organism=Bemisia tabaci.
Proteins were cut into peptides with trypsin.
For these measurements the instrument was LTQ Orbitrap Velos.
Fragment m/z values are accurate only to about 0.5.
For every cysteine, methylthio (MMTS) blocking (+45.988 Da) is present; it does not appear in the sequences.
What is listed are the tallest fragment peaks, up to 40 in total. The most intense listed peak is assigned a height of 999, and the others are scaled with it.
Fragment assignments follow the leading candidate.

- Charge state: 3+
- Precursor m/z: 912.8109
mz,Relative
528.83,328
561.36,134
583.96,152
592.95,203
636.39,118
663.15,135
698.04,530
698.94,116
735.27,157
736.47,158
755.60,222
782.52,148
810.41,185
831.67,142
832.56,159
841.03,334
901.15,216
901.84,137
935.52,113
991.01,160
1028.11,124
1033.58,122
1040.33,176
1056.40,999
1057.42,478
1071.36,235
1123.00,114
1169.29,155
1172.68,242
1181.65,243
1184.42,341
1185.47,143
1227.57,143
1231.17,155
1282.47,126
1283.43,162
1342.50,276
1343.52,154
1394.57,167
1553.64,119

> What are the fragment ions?
  1056.40 y10
  528.83 y10^2
  1184.42 y11
  592.95 y11^2
  1394.57 y13
  698.04 y13^2
  755.60 y14^2
  901.15 y16^2
  735.27 b7
  935.52 b9
  1227.57 b11
  1342.50 b12
  841.03 b15^2
  1181.65 b22^2
  1231.17 b23^2
  1123.00 b21-18^2
  1172.68 b22-18^2
  663.15 b12-17^2 or b12-18^2
  1057.42 y10+i
  1343.52 b12+i

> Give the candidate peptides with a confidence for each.
THQAVVVSLYEDPIQPQQAASVVEK
Confidence: 99%

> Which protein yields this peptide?
Profilin (BEMITA_LOCUS8939, A0A9P0AF19), residues 92 to 116.

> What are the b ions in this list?
b7, b9, b11, b12, b15, b22 and b23.

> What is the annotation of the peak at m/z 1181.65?
mz=1181.65; ion=b22^2; description=the first 22 residues (THQAVVVSLYEDPIQPQQAASV), charge 2+